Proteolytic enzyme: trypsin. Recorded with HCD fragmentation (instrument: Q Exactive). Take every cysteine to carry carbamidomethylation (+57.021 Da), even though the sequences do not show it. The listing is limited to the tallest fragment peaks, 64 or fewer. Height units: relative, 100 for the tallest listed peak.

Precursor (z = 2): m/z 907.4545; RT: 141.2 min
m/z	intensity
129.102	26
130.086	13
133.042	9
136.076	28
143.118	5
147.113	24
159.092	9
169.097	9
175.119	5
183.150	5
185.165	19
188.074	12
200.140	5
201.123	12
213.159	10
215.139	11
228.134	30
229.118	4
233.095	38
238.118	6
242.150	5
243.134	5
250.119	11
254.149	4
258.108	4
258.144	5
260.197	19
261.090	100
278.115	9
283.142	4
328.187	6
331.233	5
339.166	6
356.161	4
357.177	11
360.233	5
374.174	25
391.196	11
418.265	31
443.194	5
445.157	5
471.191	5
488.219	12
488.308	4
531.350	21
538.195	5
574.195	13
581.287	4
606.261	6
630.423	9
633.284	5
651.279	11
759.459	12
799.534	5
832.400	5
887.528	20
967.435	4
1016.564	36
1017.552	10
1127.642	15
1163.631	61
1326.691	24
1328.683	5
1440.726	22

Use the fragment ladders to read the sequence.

Precursor neutral mass is 1812.894 Da (m/z 907.4545, charge state 2+).

The y ladder begins at 19.018 (water plus a proton) and is read from the C-terminus:
y1 147.113: +128.095 = K
y2 260.197: +113.084 = L/I
y3 331.233: +71.036 = A
y4 418.265: +87.032 = S
y5 531.350: +113.085 = L/I
y6 630.423: +99.073 = V
y7 759.459: +129.036 = E
y8 887.528: +128.069 = Q
y9 1016.564: +129.036 = E
y10 1163.631: +147.067 = F
y11 1326.691: +163.060 = Y
y12 1440.726: +114.035 = N
What is left from the last y ion to MH+: 373.18 = residues left unassigned

b series from the N-terminal end, starting value H+ (1.007):
b2 261.090: +260.083 = a gap consistent with E + M
b3 374.174: +113.084 = L/I
b4 488.219: +114.045 = N
b5 651.279: +163.060 = Y

Result: <gap 260.083>LNYFEQEVLSALK, incomplete where a mass is shown. Read L as L or I.

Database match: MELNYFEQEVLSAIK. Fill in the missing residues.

Gap 260.083 -> ME (260.083)
The whole peptide comes to 1812.897 Da, against 1812.894 measured.

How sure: very high, 99%
Peak annotations:
| m/z | ion |
|---|---|
| 147.113 | y1 |
| 260.197 | y2 |
| 331.233 | y3 |
| 418.265 | y4 |
| 531.350 | y5 |
| 630.423 | y6 |
| 759.459 | y7 |
| 887.528 | y8 |
| 1016.564 | y9 |
| 1163.631 | y10 |
| 1326.691 | y11 |
| 1440.726 | y12 |
| 261.090 | b2 |
| 374.174 | b3 |
| 488.219 | b4 |
| 651.279 | b5 |
| 129.102 | y1-H2O |
| 130.086 | y1-NH3 |
| 356.161 | b3-H2O |
| 471.191 | b4-NH3 |
| 233.095 | a2 |
| 185.165 | internal VL-CO |
| 200.140 | internal LN-CO |
| 201.123 | internal LS |
| 213.159 | internal VL |
| 215.139 | internal EL-CO |
| 228.134 | internal LN |
| 229.118 | internal EV |
| 243.134 | internal EL |
| 250.119 | internal NY-CO |
| 258.108 | internal EQ |
| 278.115 | internal NY |
| 339.166 | internal ELN-H2O |
| 357.177 | internal ELN |
| 391.196 | internal LNY |
| 136.076 | imm. Y |